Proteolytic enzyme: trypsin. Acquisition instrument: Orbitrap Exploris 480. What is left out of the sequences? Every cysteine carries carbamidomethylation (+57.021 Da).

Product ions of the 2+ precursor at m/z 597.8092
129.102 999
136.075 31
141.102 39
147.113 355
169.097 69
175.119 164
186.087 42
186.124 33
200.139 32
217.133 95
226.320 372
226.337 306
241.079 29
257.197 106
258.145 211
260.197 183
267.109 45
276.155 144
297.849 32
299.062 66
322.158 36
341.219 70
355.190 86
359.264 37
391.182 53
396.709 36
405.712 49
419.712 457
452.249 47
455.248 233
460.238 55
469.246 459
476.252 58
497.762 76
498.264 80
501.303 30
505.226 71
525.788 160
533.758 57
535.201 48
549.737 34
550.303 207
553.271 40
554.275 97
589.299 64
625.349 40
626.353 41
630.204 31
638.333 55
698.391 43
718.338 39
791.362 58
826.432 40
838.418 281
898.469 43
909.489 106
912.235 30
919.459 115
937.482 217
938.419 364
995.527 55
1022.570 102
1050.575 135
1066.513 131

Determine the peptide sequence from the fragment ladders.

The precursor has m/z 597.8092 and charge 2+, which gives a neutral mass of 1193.604 Da.

Beginning at water plus a proton (19.018), read the y ions from the C-terminus:
y1 147.113: +128.095 = K
y2 276.155: +129.042 = E
y3 391.182: +115.027 = D
y4 505.226: +114.044 = N
y6 718.338: +213.112 = perhaps G + R, or N + V (order unknown)
y8 938.419: +220.081 = perhaps G + Y (order unknown)
y9 1066.513: +128.094 = K
MH+ - last y ion: 128.10 = K

b ions: N-terminus first, starting mass one proton (1.007):
b2 257.197: +256.190 = a gap consistent with K + K
b? 919.459: +662.262 = an unassigned stretch
Delta (MH+ - H2O - last b): 257.14 = perhaps E + K, or R + T (order unknown)

That gives KK[220.081][213.112]NDEK; these steps do not settle the rest.

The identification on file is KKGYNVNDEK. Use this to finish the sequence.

GY accounts for the 220.081 gap (calc. 220.085).
NV accounts for the 213.112 gap (calc. 213.111).
The whole peptide comes to 1193.604 Da, against 1193.604 measured.

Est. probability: 0.99
Peaks accounted for:
129.102  y1-H2O
938.419  y8
147.113  y1
258.145  y2-H2O
276.155  y2
1066.513  y9
919.459  b8
257.197  b2
505.226  y4
589.299  precursor-NH3++
533.758  y9++
460.238  b8++
391.182  y3
718.338  y6
136.075  imm(Y)